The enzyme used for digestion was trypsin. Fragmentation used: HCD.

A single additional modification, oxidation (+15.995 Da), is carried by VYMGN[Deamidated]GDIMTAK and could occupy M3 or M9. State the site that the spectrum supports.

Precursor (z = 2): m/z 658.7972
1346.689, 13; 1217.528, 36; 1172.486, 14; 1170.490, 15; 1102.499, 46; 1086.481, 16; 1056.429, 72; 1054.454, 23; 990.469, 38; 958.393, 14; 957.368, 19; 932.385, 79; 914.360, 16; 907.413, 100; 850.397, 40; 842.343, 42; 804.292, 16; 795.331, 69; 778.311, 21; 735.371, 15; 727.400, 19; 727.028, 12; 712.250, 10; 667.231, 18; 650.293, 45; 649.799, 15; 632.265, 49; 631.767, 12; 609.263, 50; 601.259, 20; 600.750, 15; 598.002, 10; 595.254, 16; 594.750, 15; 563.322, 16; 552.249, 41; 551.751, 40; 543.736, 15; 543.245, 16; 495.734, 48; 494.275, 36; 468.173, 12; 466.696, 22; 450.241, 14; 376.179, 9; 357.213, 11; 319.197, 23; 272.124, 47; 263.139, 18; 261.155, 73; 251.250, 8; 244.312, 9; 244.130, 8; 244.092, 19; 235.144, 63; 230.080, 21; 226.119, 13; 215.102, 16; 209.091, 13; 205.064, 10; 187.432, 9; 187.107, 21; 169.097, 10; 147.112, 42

Checked against y5 at 563.322, y8 at 850.397 and y9 at 907.413: M3 fits, no fit for M9. VYM[Oxidation]GN[Deamidated]GDIMTAK, modified at M3.

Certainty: almost certain, 98%
Peaks accounted for:
- y1, 147.11
- a2, 235.14
- b2, 263.14
- y3, 319.20
- y4, 450.24
- y5, 563.32
- y11-NH3²⁺, 600.75
- y11²⁺, 609.26
- y7, 735.37
- y8, 850.40
- y9, 907.41
- y10, 1054.45
- b11, 1170.49
- y11, 1217.53